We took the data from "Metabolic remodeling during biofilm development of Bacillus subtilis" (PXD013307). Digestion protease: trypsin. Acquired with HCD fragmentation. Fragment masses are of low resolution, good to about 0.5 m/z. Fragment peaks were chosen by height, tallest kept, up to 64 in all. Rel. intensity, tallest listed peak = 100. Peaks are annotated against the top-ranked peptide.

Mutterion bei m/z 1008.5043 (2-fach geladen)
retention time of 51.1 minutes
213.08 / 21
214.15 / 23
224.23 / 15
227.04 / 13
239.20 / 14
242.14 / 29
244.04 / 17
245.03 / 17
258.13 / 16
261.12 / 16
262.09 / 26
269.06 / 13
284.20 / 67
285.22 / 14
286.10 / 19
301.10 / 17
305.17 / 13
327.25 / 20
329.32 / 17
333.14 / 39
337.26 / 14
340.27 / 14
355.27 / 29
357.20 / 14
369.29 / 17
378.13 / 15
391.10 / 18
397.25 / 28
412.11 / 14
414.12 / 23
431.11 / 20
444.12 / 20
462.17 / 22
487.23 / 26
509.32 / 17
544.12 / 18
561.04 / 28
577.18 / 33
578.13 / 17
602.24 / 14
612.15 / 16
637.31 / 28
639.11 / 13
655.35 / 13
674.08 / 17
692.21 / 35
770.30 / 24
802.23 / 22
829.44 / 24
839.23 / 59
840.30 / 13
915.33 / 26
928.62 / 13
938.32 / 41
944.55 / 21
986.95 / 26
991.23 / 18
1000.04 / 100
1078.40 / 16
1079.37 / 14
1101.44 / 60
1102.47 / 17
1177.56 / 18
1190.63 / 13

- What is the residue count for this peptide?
  Residue count: 17.

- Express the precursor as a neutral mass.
  Taking the proton mass 1.00728 off the m/z and then multiplying by 2 gives 2014.994 Da.

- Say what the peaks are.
  262.09 is y2 +DK, 333.14 is y3 +A, 462.17 is y4 +E, 577.18 is y5 +D, 692.21 is y6 +D, 839.23 is y7 +F, 938.32 is y8 +V, 1101.44 is y9 +Y, 944.55 is y16++, 242.14 is b2 +KI, 355.27 is b3 +I, 412.11 is b4 +G, 655.35 is b6 +NE, 1177.56 is b10, 244.04 is y2-H2O, 444.12 is y4-H2O, 337.26 is b3-H2O, 509.32 is b5-NH3, 637.31 is b6-H2O, 214.15 is a2, 327.25 is a3, 578.13 is y5 iso1, 840.30 is y7 iso1, 1102.47 is y9 iso1

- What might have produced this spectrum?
  KIIGNEFIYVFDDEADK
Certainty: 0.99

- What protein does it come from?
  GMP synthase [glutamine-hydrolyzing] (guaA, P29727), residues 300 to 316.

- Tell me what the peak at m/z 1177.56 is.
  m/z 1177.56 = b10; the first 10 residues (KIIGNEFIYV), charge 1+.

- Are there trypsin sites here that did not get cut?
  Missed cleavage count: 1; located after K1.